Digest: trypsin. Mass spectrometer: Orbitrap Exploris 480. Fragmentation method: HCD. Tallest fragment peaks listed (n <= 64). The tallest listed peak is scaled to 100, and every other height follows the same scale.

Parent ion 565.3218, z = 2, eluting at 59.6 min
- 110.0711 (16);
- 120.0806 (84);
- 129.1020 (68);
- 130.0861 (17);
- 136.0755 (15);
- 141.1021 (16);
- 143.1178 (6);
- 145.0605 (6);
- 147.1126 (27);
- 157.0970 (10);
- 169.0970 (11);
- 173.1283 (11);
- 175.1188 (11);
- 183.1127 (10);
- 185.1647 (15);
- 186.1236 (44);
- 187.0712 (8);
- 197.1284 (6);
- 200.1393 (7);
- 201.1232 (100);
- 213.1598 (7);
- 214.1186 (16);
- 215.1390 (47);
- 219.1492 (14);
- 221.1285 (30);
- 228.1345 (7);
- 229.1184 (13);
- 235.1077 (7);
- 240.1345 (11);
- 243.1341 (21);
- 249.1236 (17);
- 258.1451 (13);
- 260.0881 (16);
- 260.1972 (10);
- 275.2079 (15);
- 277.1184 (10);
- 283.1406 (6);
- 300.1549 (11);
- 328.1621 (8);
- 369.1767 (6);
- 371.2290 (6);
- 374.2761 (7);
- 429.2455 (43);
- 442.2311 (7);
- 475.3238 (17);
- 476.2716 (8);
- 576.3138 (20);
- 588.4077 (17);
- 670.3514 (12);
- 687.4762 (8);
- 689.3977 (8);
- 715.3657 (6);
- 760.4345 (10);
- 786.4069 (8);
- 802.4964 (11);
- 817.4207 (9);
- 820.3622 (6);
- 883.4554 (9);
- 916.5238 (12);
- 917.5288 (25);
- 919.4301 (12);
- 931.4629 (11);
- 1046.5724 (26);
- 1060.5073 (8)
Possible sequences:
* NVNLIFPGQK, very high, 99%
Mods: none | Monoisotopic mass: 1128.6291 Da | Precursor error: -0.1 ppm | Explained intensity: 34% | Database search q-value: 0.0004 | Measured neutral mass: 1128.629 Da
Annotation: imm. F = 120.08, y(1)-H2O = 129.10, a(2) = 186.12, y(4) = 429.25, y(1) = 147.11, y(5) = 576.31, y(1)-NH3 = 130.09, b(2) = 214.12, y(2)-NH3 = 258.15, y(8) = 916.52, y(6) = 689.40, b(3) = 328.16, int. PGQ = 283.14